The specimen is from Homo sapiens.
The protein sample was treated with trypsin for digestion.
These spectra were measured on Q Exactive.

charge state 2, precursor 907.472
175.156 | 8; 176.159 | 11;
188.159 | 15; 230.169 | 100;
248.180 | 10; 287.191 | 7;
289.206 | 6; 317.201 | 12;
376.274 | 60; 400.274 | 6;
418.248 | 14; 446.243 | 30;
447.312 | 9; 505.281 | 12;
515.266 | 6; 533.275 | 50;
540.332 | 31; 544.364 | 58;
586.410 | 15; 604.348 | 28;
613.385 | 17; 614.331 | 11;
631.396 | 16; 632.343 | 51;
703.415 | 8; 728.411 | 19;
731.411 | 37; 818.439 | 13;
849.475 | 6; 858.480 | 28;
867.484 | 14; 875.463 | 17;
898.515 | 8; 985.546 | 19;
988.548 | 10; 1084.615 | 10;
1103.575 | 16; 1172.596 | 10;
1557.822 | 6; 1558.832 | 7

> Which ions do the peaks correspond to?
376.274: y1; 447.312: y2; 544.364: y3; 317.201: b1; 446.243: b2; 533.275: b3; 632.343: b4; 731.411: b5; 818.439: b6; 875.463: b7; 988.548: b8; 1103.575: b9; 613.385: y4-H3PO4; 728.411: y5-H3PO4; 898.515: y7-H3PO4; 985.546: y8-H3PO4; 1084.615: y9-H3PO4; 515.266: b3-H2O; 614.331: b4-H2O; 1172.596: b10-H3PO4; 289.206: a1; 418.248: a2; 505.281: a3; 604.348: a4; 703.415: a5; 858.480: precursor-H3PO4++; 230.169: tag ion

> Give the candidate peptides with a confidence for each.
[TMT6plex]-SESVVSGLDS[Phospho]PAK[TMT6plex]
Match probability: 99%

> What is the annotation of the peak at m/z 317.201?
m/z 317.201: b1, the first residue (S), charge 1+.

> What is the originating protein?
Citron Rho-interacting kinase (CIT, O14578), residues 431 to 443.

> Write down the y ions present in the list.
y1, y2 and y3.

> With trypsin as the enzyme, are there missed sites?
Missed sites: 0.